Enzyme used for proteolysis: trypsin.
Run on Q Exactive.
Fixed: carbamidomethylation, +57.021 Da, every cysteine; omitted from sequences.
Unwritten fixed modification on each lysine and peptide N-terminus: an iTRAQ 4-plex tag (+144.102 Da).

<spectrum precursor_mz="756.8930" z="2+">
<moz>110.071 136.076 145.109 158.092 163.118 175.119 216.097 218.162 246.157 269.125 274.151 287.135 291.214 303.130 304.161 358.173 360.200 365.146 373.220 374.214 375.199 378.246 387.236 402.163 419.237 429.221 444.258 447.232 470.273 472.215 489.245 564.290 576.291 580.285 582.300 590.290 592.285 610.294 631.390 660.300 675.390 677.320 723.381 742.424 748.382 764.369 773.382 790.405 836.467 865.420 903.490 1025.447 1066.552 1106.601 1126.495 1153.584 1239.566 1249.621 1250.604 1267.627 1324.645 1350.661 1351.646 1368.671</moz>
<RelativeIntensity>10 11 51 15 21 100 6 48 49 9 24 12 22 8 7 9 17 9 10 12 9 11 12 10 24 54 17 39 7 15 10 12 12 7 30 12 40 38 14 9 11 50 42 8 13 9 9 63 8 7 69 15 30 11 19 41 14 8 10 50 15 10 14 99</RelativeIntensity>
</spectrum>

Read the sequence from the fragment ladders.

Converting the precursor at m/z 756.8930 (2+) to neutral mass gives 1511.771 Da.

y-ion ladder, read starting at the C-terminus, from H2O plus a proton (19.018):
y1 175.119: +156.101 = R
y2 304.161: +129.042 = E
y3 375.199: +71.038 = A
y4 489.245: +114.046 = N
y5 590.290: +101.045 = T
y6 677.320: +87.030 = S
y7 790.405: +113.085 = L/I
y8 903.490: +113.085 = L/I
y9 1066.552: +163.062 = Y
y10 1153.584: +87.032 = S
y11 1267.627: +114.043 = N
Delta (MH+ - last y): 245.15 = T with the terminal +144.10

b series (read from the N-terminus; start 1.007, a proton):
b1 246.157: +245.150 = T with the terminal +144.10
b2 360.200: +114.043 = N
b3 447.232: +87.032 = S
b4 610.294: +163.062 = Y
b5 723.381: +113.087 = L/I
b6 836.467: +113.086 = L/I

The spectrum is assigned to TNSYLLSTNAER, calculated mass 1511.770 Da. Telling L from I takes more than these masses.

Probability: 0.99
What each peak is: 175.119 = y1, 903.490 = y8, 790.405 = y7, 429.221 = b3-H2O, 145.109 = tag ion, 677.320 = y6, 1267.627 = y11, 246.157 = b1, 218.162 = a1, 723.381 = b5, 1153.584 = y10, 592.285 = b4-H2O, 447.232 = b3, 610.294 = b4, 582.300 = a4, 1066.552 = y9, 419.237 = a3, 360.200 = b2, 158.092 = y1-NH3, 472.215 = y4-NH3, 748.382 = prec-NH3^2+, 590.290 = y5, 287.135 = y2-NH3, 136.076 = imm(Y), 1250.604 = y11-NH3, 489.245 = y4, 375.199 = y3, 773.382 = y7-NH3, 365.146 = int(NSY), 660.300 = y6-NH3, 358.173 = y3-NH3, 836.467 = b6, 303.130 = int(STN), 1249.621 = y11-H2O, 304.161 = y2, 216.097 = int(TN)